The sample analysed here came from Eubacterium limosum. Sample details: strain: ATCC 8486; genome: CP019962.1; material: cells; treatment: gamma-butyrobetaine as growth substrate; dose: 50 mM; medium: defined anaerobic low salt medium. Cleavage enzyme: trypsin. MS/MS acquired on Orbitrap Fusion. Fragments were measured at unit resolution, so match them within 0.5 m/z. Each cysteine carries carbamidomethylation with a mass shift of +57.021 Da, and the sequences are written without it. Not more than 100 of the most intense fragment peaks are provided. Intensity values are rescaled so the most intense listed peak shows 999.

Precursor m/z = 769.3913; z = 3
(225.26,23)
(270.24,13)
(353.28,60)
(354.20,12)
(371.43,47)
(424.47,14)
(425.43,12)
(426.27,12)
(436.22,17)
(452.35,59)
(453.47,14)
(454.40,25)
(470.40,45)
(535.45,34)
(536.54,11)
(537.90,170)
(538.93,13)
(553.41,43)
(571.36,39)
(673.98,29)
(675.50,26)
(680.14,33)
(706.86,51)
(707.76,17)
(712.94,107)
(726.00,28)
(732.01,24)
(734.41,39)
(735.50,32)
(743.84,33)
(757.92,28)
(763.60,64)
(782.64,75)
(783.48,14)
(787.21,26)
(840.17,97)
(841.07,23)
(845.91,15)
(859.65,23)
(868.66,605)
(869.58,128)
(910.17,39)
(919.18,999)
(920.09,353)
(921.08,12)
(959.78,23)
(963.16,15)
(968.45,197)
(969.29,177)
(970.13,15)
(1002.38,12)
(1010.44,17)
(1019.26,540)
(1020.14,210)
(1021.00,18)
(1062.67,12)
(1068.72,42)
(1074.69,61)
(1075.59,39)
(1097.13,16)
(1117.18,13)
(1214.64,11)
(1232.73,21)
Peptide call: LGVTVTGDTLCDPKDPIVYDK (confident)
Modified residues: only the fixed ones
Theoretical neutral mass: 2305.1512 Da
Precursor mass error: +0.4 ppm
Backbone bonds with an ion: 10 of 20
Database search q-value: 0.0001
Precursor neutral mass: 2305.152 Da
Order not shown by the fragments: L1-G2, T9-L10, C11-D12, P13-D15, P16-K21
Interpreted peaks: b4-H2O 353.28, b4-H2O M+1 354.20, b4 371.43, b5-H2O 452.35, b5-H2O M+1 453.47, b5 470.40, y9(2+) 537.90, b6-H2O 553.41, b6 571.36, y11(2+) 675.50, y19(3+) 712.94, y6 734.41, precursor-H2O(3+) 763.60, y13(2+) 782.64, b15(2+) 787.21, y14(2+) 840.17, y15-H2O(2+) 859.65, y15(2+) 868.66, y16-H2O(2+) 910.17, y16(2+) 919.18, y17(2+) 968.45, y18(2+) 1019.26, y19(2+) 1068.72, y9 1074.69, y9 M+1 1075.59, b12 1232.73